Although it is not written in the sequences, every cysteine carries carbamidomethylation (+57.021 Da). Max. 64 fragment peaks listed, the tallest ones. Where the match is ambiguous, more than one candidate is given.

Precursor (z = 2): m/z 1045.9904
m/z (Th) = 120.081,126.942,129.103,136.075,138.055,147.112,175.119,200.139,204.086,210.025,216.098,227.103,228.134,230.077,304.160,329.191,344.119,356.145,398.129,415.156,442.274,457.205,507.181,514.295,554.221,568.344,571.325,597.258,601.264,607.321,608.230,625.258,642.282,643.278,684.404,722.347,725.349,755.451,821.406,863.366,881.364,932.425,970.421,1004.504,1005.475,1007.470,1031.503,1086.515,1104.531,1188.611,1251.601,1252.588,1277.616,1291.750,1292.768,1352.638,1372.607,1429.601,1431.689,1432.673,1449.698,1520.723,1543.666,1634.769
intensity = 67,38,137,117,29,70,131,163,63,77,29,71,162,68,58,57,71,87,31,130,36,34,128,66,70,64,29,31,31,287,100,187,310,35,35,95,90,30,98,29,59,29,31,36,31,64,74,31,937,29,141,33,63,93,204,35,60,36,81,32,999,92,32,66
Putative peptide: NINDNAPTFPGEVDGFVER - almost certain, 99%
Modified residues: none | Calculated mass: 2089.9705 Da | Intensity explained: 68% | Cleavages seen: 13 of 18 | Residues the ladder does not order: N1-I2, N3-D4, G11-E12, G15-V17
What each peak is: y1 = 175.12; y2 = 304.16; y5 = 607.32; y6 = 722.35; y7 = 821.41; y9 = 1007.47; y10 = 1104.53; y11 = 1251.60; y12 = 1352.64; y13 = 1449.70; y13(2+) = 725.35; y14 = 1520.72; y15 = 1634.77; y17(2+) = 932.43; b2 = 228.13; b4 = 457.21; b6 = 642.28; y10-H2O = 1086.52; y13-H2O = 1431.69; y13-NH3 = 1432.67; b5-NH3 = 554.22; b6-NH3 = 625.26; b9-NH3 = 970.42; a2 = 200.14; int. ND = 230.08; int. NDN = 344.12; int. NDNA = 415.16; immonium F = 120.08

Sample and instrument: Enzyme used for proteolysis: trypsin. Frag. method: HCD.